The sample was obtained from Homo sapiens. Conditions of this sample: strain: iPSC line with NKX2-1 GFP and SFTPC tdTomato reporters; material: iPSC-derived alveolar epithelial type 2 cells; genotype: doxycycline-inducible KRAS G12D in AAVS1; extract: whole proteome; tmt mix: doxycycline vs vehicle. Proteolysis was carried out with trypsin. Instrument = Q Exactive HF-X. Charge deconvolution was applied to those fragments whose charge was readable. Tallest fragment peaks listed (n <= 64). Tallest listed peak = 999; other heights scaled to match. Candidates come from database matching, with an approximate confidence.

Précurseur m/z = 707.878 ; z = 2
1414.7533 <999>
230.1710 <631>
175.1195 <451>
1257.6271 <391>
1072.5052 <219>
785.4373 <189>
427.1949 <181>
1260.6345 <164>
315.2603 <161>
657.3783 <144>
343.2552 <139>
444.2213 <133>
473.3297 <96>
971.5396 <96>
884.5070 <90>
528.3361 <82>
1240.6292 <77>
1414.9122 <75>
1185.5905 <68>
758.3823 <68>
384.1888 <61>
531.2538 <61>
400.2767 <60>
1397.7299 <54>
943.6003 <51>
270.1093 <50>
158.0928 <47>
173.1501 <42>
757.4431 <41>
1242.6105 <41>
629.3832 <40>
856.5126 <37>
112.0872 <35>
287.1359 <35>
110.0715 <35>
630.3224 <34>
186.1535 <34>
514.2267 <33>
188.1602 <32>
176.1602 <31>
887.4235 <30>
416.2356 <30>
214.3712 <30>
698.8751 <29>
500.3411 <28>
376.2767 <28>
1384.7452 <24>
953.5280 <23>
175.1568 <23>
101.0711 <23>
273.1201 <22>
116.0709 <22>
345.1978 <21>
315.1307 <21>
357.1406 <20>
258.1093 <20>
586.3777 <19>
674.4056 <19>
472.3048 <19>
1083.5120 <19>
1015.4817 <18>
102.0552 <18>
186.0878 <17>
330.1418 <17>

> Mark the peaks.
101.07 = imm. Q | 102.06 = imm. E | 112.09 = imm. R-NH3 | 158.09 = y1-NH3 | 175.12 = y1 | 186.09 = int GQ | 230.17 = cleaved tag | 258.11 = int QE | 270.11 = int PGD | 273.12 = y2-NH3 | 315.13 = int GQE | 315.26 = a1 | 330.14 = y3-NH3 | 343.26 = b1 | 357.14 = int SPGD | 400.28 = b2 | 427.19 = y4-NH3 | 444.22 = y4 | 500.34 = a3 | 514.23 = y5-NH3 | 528.34 = b3 | 531.25 = y5 | 629.38 = a4 | 630.32 = y6 | 657.38 = b4 | 698.88 = p-H2O^2+ | 757.44 = a5 | 758.38 = y7 | 785.44 = b5 | 856.51 = a6 | 884.51 = b6 | 887.42 = y8 | 953.53 = b7-H2O | 971.54 = b7 | 1015.48 = y9 | 1072.51 = y10 | 1414.75 = p

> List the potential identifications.
(tmt)-IGQEQVSPGDR (almost certain)

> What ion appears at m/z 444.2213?
The identity of the m/z 444.2213 peak is y4: the last 4 residues (PGDR), charge 1+.

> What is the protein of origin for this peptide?
Zinc finger protein 264 (ZNF264, O43296), residues 171 to 181.